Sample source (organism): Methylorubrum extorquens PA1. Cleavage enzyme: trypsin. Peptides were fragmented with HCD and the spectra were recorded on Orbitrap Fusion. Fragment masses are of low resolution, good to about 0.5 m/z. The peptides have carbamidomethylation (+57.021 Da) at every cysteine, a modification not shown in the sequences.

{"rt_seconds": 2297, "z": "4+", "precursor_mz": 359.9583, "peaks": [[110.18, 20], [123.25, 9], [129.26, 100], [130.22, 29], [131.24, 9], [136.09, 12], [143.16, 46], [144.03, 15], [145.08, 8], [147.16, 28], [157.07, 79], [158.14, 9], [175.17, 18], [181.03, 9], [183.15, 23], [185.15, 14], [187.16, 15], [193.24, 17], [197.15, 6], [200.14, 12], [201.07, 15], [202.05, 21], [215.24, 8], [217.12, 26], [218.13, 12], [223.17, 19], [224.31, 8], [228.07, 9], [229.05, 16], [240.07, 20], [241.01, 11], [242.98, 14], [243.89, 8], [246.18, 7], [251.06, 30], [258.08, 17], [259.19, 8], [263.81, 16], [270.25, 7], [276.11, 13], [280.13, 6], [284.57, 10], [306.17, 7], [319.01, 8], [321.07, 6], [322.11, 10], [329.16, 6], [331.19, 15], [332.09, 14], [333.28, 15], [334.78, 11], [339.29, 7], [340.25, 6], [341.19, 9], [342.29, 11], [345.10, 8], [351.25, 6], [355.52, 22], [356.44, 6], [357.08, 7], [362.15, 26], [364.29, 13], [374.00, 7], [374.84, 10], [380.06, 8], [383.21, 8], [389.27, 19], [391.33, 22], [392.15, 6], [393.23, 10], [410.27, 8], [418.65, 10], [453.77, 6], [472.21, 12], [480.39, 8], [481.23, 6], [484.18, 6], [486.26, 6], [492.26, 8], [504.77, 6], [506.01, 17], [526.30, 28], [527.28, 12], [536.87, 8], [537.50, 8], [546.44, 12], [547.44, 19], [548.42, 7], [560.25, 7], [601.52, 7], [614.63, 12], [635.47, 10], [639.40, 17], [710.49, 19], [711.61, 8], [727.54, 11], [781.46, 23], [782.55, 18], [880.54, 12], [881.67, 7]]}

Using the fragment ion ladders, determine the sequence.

The neutral mass is 1435.804 Da for the 4+ precursor at m/z 359.9583.

y ions: C-terminus first, starting mass water plus a proton (19.018):
y1 147.16: +128.14 = K/Q
y2 276.11: +128.95 = E
y3 389.27: +113.16 = L/I
y4 526.30: +137.03 = H
y5 639.40: +113.10 = L/I
y6 710.49: +71.09 = A
y7 781.46: +70.97 = A
y8 880.54: +99.08 = V
From the last y ion to the whole peptide (MH+): 556.27 = an unresolved gap

So far the sequence reads <gap 556.27>VAALHLE(K/Q), with masses in place of the unread parts. L is written for L/I.

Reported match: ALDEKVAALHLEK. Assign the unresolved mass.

ALDEK accounts for the 556.27 gap (calc. 556.286).
The whole peptide comes to 1435.803 Da, against 1435.804 measured.

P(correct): 99%
What each peak is:
| m/z | ion |
|---|---|
| 110.18 | immonium H |
| 129.26 | y1-H2O |
| 147.16 | y1 |
| 157.07 | a2 |
| 185.15 | b2 |
| 276.11 | y2 |
| 364.29 | b7(2+) |
| 389.27 | y3 |
| 504.77 | y9(2+) |
| 526.30 | y4 |
| 527.28 | y4 isotope |
| 639.40 | y5 |
| 710.49 | y6 |
| 711.61 | y6 isotope |
| 781.46 | y7 |
| 880.54 | y8 |
| 881.67 | y8 isotope |